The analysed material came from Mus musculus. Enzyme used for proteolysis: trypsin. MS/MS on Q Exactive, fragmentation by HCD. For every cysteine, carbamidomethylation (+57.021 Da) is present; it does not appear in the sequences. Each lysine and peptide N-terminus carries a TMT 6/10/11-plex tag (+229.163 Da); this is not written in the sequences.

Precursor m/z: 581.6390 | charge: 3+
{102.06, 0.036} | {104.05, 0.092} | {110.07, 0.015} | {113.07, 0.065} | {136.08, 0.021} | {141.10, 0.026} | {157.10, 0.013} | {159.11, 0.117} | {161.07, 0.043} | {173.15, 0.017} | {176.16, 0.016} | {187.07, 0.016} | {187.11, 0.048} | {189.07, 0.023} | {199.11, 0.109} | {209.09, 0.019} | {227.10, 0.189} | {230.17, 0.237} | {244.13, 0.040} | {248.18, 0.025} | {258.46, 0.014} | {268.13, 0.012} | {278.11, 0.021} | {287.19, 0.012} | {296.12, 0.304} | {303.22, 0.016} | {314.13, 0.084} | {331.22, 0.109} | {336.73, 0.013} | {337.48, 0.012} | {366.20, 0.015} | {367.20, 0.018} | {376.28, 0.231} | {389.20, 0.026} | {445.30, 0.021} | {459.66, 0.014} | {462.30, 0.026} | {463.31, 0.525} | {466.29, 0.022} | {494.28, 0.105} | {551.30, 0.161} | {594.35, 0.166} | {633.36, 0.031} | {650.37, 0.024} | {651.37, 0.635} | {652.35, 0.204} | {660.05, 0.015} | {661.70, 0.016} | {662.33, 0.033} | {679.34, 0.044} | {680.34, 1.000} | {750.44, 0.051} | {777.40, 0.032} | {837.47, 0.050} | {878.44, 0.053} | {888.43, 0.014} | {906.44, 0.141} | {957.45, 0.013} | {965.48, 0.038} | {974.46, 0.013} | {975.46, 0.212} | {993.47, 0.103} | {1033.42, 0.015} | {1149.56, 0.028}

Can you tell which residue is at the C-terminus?
K (lysine).

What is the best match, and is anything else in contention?
TYGEPESVGMSK, firm

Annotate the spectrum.
Imm-E 102.06
Imm-M 104.05
Imm-Y 136.08
int(VG) 157.10
int(SV-CO) 159.11
int(GM-CO) 161.07
int(GE) 187.07
int(SV) 187.11
int(GM) 189.07
int(EP-CO) 199.11
int(EP-H2O) 209.09
int(EP) 227.10
cleaved tag 230.17
int(SVG) 244.13
int(PES-H2O) 296.12
a(1) 303.22
int(PES) 314.13
b(1) 331.22
y(1) 376.28
y(2)-H2O 445.30
y(2) 463.31
a(2) 466.29
b(2) 494.28
b(3) 551.30
y(3) 594.35
y(4)-H2O 633.36
y(4) 651.37
a(4) 652.35
b(4)-H2O 662.33
b(4) 680.34
y(5) 750.44
b(5) 777.40
y(6) 837.47
a(6) 878.44
b(6)-H2O 888.43
b(6) 906.44
a(7) 965.48
b(7)-H2O 975.46
b(7) 993.47
b(9) 1149.56